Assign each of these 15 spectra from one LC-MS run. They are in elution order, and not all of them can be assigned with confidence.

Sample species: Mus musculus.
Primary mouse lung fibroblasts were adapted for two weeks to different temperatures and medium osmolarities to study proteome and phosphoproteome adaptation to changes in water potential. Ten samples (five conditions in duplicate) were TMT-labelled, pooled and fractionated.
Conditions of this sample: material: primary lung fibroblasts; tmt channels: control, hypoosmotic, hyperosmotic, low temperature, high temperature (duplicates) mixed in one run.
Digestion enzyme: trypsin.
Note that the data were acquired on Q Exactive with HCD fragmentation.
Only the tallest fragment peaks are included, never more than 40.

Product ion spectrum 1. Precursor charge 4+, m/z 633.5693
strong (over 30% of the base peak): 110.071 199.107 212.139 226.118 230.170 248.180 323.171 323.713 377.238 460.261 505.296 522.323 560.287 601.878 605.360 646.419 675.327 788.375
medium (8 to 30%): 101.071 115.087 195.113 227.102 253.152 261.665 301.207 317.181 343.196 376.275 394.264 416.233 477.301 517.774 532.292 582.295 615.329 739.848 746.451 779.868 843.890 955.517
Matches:
* [TMT6plex]-FQQPPQPEGEEDASDGGRK[TMT6plex] with an M+1 precursor - almost certain
Calculated mass: 2529.2501 Da
Intensity explained: 68%
Source protein: RNA cytosine C(5)-methyltransferase NSUN2 (Nsun2, Q1HFZ0)
Residues the ladder does not order: Q3-Q6, G9-E10, A13-D15, G16-R18
Marked peaks: y13(2+) 788.375, b2 505.296, y4(2+) 323.713, tag ion 230.170, y7(2+) 460.261, y11(2+) 675.327, internal-QPP 323.171, a3 605.360, b1 377.238, internal-QP 226.118, internal-PE-28 199.107, y4 646.419, y6-17(2+) 416.233, y12(2+) 739.848, Imm-Q 101.071, y1 376.275, internal-PE 227.102, y9(2+) 582.295, y14-17(2+) 843.890, internal-PP 195.113, y8(2+) 517.774, a2 477.301, b6 955.517, y13-17(2+) 779.868

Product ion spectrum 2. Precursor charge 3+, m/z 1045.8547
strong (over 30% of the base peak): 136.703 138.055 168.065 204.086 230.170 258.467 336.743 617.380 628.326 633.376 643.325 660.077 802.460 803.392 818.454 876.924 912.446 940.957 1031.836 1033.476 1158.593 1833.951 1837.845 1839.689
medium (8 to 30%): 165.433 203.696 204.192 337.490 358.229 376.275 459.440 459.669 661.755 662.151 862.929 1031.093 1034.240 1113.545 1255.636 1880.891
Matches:
* [TMT6plex]-GAP[Oxidation]GDRGEAGPP[Oxidation]GPAGFAGPP[Oxidation]GADGQP[Oxidation]GAK[TMT6plex] - less likely
Marked peaks: tag ion 230.170, y11(2+) 628.326, y4 617.380, b19(2+) 940.957, b18(2+) 912.446, y10 1158.593, b5 643.325, y6 802.460, b16(2+) 803.392, b17(2+) 876.924, y11 1255.636, b2 358.229, b10 1113.545, y1 376.275, b19 1880.891

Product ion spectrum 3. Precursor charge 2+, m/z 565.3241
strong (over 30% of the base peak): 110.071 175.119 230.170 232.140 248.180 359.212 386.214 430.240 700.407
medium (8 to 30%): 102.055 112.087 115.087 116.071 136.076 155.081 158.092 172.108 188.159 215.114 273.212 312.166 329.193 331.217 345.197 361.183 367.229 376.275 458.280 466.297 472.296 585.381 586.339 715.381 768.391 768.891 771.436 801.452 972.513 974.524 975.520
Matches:
* [TMT6plex]-ELLDTPGR - almost certain
Calculated mass: 1128.6342 Da
Precursor mass error: -0.5 ppm
Intensity explained: 60%
Source protein: Bifunctional phosphoribosylaminoimidazole carboxylase/phosphoribosylaminoimidazole succinocarboxamide synthetase (Paics, Q9DCL9)
Residues the ladder does not order: none
Marked peaks: tag ion 230.170, b4 700.407, y4 430.240, y1 175.119, y2 232.140, b1 359.212, y1-17 158.092, b2 472.296, y3-17 312.166, Imm-R-17 112.087, y3 329.193, Imm-E 102.055, b3 585.381, a1 331.217, b5 801.452, y2-17 215.114, y7 771.436, internal-PG 155.081

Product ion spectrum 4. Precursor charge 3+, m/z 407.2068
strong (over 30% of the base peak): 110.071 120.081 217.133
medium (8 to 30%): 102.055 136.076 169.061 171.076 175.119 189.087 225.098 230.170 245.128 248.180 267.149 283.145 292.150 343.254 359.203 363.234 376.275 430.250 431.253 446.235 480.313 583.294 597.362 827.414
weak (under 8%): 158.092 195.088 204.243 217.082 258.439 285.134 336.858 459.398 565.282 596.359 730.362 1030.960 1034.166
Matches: not identified

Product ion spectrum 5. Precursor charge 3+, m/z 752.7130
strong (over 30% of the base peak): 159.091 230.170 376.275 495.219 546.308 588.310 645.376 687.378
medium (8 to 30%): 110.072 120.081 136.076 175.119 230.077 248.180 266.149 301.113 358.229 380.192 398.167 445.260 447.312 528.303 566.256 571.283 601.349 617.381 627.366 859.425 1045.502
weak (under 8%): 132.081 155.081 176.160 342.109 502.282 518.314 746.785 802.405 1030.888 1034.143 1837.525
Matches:
* [TMT6plex]-QSTVPPANDAWGDVPGTGTR with an M+1 precursor - almost certain
Calculated mass: 2254.1181 Da
Intensity explained: 78%
Source protein: Protein transport protein Sec16A (Sec16a, E9QAT4)
Residues the ladder does not order: P5-A10, P15-T19
Marked peaks: b4 645.376, tag ion 230.170, Imm-W 159.091, y6 588.310, b3 546.308, y7 687.378, internal-PPAND 495.219, y9 859.425, y1 175.119, a4 617.381, y10 1045.502, b4-18 627.366, b1 358.229, internal-PPAN 380.192, b2 445.260, b3-18 528.303, internal-PAND 398.167, internal-PPANDA 566.256, internal-PPA 266.149, y6-17 571.283, internal-ND 230.077, internal-AND 301.113, y8 802.405, a3 518.314, internal-PG 155.081

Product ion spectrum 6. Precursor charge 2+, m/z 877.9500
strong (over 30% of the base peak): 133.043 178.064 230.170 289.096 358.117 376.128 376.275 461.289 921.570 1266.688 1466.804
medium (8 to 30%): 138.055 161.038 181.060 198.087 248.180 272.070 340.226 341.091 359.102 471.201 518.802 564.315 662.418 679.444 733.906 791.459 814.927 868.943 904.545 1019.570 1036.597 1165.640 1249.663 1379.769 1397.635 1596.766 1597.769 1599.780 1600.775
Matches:
* C[Carbamidomethyl]QSLTEDLEFRK[TMT6plex] - almost certain
Calculated mass: 1753.8872 Da
Precursor mass error: -1.0 ppm
Intensity explained: 63%
Source protein: Lamin-B1 (Lmnb1, P14733)
Residues the ladder does not order: C1-Q2, L8-E9, F10-R11
Marked peaks: tag ion 230.170, b2 289.096, b3 376.128, a1 133.043, y8 1266.688, y1 376.275, b3-18 358.117, y10 1466.804, y5 921.570, y3 679.444, b2-17 272.070, y7 1165.640, y6(2+) 518.802, y3-17 662.418, y6 1036.597, y9 1379.769, prec-18(2+) 868.943, y4-17 791.459, y10(2+) 733.906, y8-17 1249.663, y6-17 1019.570, b3-17 359.102, b4-18 471.201, y5-17 904.545

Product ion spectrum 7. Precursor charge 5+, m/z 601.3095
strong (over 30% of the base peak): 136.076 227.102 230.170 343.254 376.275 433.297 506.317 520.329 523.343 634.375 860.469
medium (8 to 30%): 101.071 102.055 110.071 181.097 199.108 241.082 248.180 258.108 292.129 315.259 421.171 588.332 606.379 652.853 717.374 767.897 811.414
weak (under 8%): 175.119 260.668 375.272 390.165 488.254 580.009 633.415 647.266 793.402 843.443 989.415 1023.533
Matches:
* [TMT6plex]-LYQPEYQEVSTEEQREEISGK[TMT6plex] with an M+2 precursor - almost certain
Calculated mass: 2999.5130 Da
Intensity explained: 86%
Source protein: Hypoxia up-regulated protein 1 (Hyou1, Q9JKR6)
Residues the ladder does not order: P4-E5, Q7-V9, Q14-E17
Marked peaks: Imm-Y 136.076, b3 634.375, y3 520.329, b2 506.317, tag ion 230.170, y2 433.297, b1 343.254, internal-PE 227.102, y1 376.275, b5 860.469, y12(2+) 811.414, internal-PE-28 199.108, Imm-Q 101.071, internal-YQ 292.129, Imm-E 102.055, internal-QE 258.108, y9(2+) 652.853, a1 315.259, y8(2+) 588.332, y10(2+) 717.374, a3 606.379, y11(2+) 767.897, internal-EYQ 421.171, internal-PEYQE 647.266, b6 1023.533, b5-17 843.443, y3(2+) 260.668, internal-PEY 390.165, y4 633.415

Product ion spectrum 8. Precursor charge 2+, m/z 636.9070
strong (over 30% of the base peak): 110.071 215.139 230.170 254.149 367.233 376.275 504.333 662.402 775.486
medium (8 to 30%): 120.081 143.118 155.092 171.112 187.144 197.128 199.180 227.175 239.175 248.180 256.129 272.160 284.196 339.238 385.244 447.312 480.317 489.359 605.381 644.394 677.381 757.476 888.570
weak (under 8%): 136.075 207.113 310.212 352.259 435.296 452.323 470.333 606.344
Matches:
* IGITILGTGAK[TMT6plex] - almost certain
Calculated mass: 1271.8016 Da
Precursor mass error: -1.7 ppm
Intensity explained: 75%
Source protein: Acetoacetyl-CoA synthetase (Aacs, Q9D2R0)
Residues the ladder does not order: I1-G2
Marked peaks: y5 662.402, tag ion 230.170, y6 775.486, b4-18 367.233, y1 376.275, y3 504.333, internal-GIT-18 254.149, internal-IT 215.139, b4 385.244, internal-GIT 272.160, internal-IT-28 187.144, y4 605.381, y2 447.312, internal-IT-18 197.128, b3 284.196, b2 171.112, y5-18 644.394, internal-IL-28 199.180, y7 888.570, internal-IL 227.175, b5-18 480.317, a2 143.118, y6-18 757.476

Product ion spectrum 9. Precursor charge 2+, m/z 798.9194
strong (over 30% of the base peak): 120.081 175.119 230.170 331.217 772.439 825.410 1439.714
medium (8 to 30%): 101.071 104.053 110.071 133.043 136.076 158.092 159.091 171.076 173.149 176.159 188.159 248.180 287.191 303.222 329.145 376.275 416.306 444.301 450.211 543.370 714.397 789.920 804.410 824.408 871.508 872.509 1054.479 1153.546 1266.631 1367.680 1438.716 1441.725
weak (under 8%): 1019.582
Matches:
* [TMT6plex]-TIVNDVFQGSMR with an M+1 precursor - about even
* [TMT6plex]-TIVNDVFQ[Deamidated]GSMR - less likely
Either deamidation, or the instrument picked a heavier isotope.
Source protein: Ubiquitin carboxyl-terminal hydrolase 39 (Usp39, Q3TIX9)
Marked peaks (best match): tag ion 230.170, y1 175.119, b1 331.217, Imm-F 120.081, b5 772.439, y7 M+1 825.410, y7 824.408, b2 444.301, a1 303.222, y1-17 158.092, b6 M+1 872.509, b3 543.370, b6 871.508, a2 416.306, Imm-Q 101.071, Imm-M 104.053, internal-VND 329.145, y4 450.211

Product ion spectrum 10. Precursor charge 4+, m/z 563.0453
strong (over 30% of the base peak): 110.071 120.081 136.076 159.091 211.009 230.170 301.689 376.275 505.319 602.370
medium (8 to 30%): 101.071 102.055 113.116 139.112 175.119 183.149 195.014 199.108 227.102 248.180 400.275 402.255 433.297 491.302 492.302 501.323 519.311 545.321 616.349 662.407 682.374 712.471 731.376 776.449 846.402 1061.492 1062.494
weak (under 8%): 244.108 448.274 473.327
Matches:
* [TMT6plex]-ATVDDDASGWELGVPEK[TMT6plex] with an M+2 precursor - almost certain
Calculated mass: 2246.1472 Da
Intensity explained: 44%
Residues the ladder does not order: A1-T2, A7-G9, W10-V14
Marked peaks: tag ion 230.170, y1 376.275, Imm-W 159.091, y3 602.370, y3(2+) 301.689, y2 505.319, b6 846.402, Imm-E 102.055, b2 402.255, b3 501.323, b4 616.349, b9 M+1 1062.494, b5 731.376, b9 1061.492, a3 473.327

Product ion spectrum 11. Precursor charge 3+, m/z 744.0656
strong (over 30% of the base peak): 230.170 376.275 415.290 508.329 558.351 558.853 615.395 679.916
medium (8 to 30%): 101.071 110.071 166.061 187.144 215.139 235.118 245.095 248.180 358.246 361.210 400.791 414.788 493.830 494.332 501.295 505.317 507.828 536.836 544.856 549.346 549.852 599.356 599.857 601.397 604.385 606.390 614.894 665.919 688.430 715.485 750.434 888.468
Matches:
* [TMT6plex]-MLEGLDPHPM[Oxidation]LPNYK[TMT6plex] with an M+1 precursor - about even
Marked peaks: tag ion 230.170, y1 376.275, y4 750.434, Imm-H 110.071, b6 888.468, b1 361.210

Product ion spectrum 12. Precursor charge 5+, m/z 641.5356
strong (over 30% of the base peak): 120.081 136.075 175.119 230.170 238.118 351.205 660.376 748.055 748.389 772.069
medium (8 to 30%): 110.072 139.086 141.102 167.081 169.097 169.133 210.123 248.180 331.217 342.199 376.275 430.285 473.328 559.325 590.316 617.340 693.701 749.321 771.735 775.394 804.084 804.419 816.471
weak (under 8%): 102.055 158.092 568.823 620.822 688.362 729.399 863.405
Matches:
* [TMT6plex]-TVEM[Oxidation]SPAYTEEELK[TMT6plex]RFEEELAAR with an M+1 precursor - more likely than not
Marked peaks: y16(3+) M+1 748.389, y17(3+) M+1 772.069, Imm-F 120.081, Imm-Y 136.075, y1 175.119, y16(3+) 748.055, tag ion 230.170, y17(3+) 771.735, b2 430.285, y15(3+) 693.701, y18(3+) M+1 804.419, b1 331.217, b3 559.325, y18(3+) 804.084, b5-64 729.399, Imm-E 102.055, y1-17 158.092, y6 688.362

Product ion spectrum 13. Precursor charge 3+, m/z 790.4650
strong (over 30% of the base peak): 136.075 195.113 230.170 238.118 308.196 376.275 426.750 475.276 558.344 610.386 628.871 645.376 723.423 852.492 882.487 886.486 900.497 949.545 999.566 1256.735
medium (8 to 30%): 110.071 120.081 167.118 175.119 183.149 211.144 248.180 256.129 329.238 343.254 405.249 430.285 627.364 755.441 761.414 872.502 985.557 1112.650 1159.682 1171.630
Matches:
* [TMT6plex]-VTQSPGTVIPPLPPPSSVLPR with an M+1 precursor - almost certain
Calculated mass: 2367.3729 Da
Intensity explained: 75%
Source protein: Armadillo repeat-containing X-linked protein 2 (Armcx2, Q6A058)
Residues the ladder does not order: P5-T7, P11-L12, P15-P20
Marked peaks: b4 645.376, y9 949.545, y12 1256.735, tag ion 230.170, b7 900.497, y9(2+) 475.276, b8 999.566, b7-18 882.487, internal-PGT-18 238.118, y8(2+) 426.750, internal-IPP 308.196, y12(2+) 628.871, b3 558.344, internal-PP 195.113, y8 852.492, y11 1159.682, b9 1112.650, y7 755.441, internal-IP-28 183.149, b1 329.238, y1 175.119, internal-IP 211.144, internal-PP-28 167.118, b4-18 627.364, a7 872.502, b2 430.285, internal-PGT 256.129, internal-PPLP 405.249

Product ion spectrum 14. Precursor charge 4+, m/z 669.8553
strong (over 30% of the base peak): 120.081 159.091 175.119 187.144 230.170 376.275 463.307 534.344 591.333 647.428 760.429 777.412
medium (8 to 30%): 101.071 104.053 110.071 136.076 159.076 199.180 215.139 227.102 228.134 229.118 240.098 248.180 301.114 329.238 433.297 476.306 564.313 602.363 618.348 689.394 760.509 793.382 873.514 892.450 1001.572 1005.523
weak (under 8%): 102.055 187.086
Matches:
* [TMT6plex]-VFDWIDANLNEQQIASNTLVR with an M+1 precursor - highly likely
Calculated mass: 2674.3918 Da
Intensity explained: 63%
Source protein: Eukaryotic translation initiation factor 4 gamma 1 (Eif4g1, Q6NZJ6)
Residues the ladder does not order: I5-D6, A7-Q12, N17-V20
Marked peaks: Imm-F 120.081, b3 591.333, b4 777.412, y7 760.429, internal-TL-28 187.144, Imm-W 159.091, tag ion 230.170, y1 175.119, internal-TL 215.139, y6 689.394, y8 873.514, b1 329.238, b6 1005.523, Imm-Q 101.071, y9 1001.572, internal-NL 228.134, internal-DAN 301.114, internal-AS 159.076, b2 476.306, y5 602.363, internal-ID 229.118, Imm-E 102.055

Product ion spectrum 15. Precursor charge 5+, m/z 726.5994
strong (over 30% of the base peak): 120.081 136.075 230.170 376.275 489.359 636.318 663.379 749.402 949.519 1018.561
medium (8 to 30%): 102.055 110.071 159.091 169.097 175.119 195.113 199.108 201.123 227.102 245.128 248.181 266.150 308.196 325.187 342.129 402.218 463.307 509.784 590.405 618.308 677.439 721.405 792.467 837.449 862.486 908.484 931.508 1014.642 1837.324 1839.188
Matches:
* [TMT6plex]-DGFSLISPPAPFLVDAVTSSAPPLPEDSTLK[TMT6plex] with an M+2 precursor - highly likely
Calculated mass: 3625.9537 Da
Intensity explained: 79%
Source protein: Band 4.1-like protein 5 (Epb41l5, Q8BGS1)
Residues the ladder does not order: D1-G2, F3-S4, P8-A21, P22-L24, P25-E26
Marked peaks: y1 376.275, b5 749.402, tag ion 230.170, y10(2+) 663.379, y2 489.359, b7 949.519, Imm-F 120.081, b4 636.318, y7 1018.561, b6 862.486, internal-PPL 308.196, internal-PE 227.102, y4 677.439, internal-PPA 266.150, internal-PED 342.129, internal-PP 195.113, a5 721.405, y7(2+) 509.784, Imm-E 102.055, b4-18 618.308, b7-18 931.508, y3 590.405, internal-PE-28 199.108, internal-PF 245.128, internal-SL 201.123, y5 792.467, internal-PA 169.097, b2 402.218